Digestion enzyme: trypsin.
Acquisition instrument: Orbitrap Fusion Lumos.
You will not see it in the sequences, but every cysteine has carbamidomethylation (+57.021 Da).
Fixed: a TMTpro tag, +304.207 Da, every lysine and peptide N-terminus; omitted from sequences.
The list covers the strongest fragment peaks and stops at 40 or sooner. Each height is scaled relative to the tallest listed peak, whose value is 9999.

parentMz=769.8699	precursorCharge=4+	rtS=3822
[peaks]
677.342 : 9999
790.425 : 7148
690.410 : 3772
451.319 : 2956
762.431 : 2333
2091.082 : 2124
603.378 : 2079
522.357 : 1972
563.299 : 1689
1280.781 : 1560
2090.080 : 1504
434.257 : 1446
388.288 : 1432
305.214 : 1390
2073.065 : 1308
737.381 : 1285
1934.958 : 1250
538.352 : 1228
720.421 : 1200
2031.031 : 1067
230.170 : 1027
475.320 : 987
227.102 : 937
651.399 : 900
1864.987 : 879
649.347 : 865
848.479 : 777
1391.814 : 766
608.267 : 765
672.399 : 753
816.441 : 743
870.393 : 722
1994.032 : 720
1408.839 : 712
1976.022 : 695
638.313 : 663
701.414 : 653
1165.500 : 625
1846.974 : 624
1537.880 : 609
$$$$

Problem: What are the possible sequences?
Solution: EENLPEES(+79.97)EEQKQS(+79.97)EAK (99%)

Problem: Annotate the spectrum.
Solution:
b(3)	677.342
b(4)	790.425
internal-EQK	690.410
y(1)	451.319
a(4)	762.431
y(2)	522.357
b(2)	563.299
y(6)-98	1280.781
b(1)	434.257
tag ion	305.214
y(4)-98	720.421
internal-PE	227.102
y(3)	651.399
a(3)	649.347
y(5)-98	848.479
internal-EQK-18	672.399
y(7)-98	1408.839
y(8)-98	1537.880

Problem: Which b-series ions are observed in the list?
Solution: b1, b2, b3 and b4.

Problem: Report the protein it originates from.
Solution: Golgi integral membrane protein 4 (Golim4, Q8BXA1), residues 533 to 549.

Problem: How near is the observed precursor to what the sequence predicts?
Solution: The error is -0.1 ppm relative to the theoretical m/z of 769.8700.